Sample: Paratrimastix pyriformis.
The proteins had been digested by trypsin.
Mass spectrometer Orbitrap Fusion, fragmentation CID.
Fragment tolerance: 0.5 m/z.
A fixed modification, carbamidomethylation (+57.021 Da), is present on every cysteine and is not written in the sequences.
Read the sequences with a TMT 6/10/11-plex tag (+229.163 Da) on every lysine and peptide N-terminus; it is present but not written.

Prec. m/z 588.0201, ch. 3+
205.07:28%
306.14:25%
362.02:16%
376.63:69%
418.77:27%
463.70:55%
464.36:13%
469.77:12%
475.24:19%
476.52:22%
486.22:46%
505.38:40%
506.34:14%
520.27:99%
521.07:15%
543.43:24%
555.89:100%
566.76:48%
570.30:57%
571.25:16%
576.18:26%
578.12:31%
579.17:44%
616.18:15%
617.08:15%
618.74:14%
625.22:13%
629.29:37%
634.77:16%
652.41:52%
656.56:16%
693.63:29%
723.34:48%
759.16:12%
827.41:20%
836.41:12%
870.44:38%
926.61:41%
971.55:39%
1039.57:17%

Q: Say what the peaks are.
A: 505.38: y2+ +EK, 652.41: y3+ +M[Oxidation], 723.34: y4+ +A, 836.41: y5+ +L, 418.77: y5++, 827.41: b5+, 926.61: b6+ +V, 463.70: b6++, 1039.57: b7+ +L, 520.27: b7++, 555.89: b8++ +A, 629.29: b9++ +M[Oxidation], 506.34: y2+ M+1

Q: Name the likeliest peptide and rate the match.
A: ELLLEVLAM[Oxidation]EK
Match confidence: 0.99

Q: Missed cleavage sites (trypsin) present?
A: No missed sites.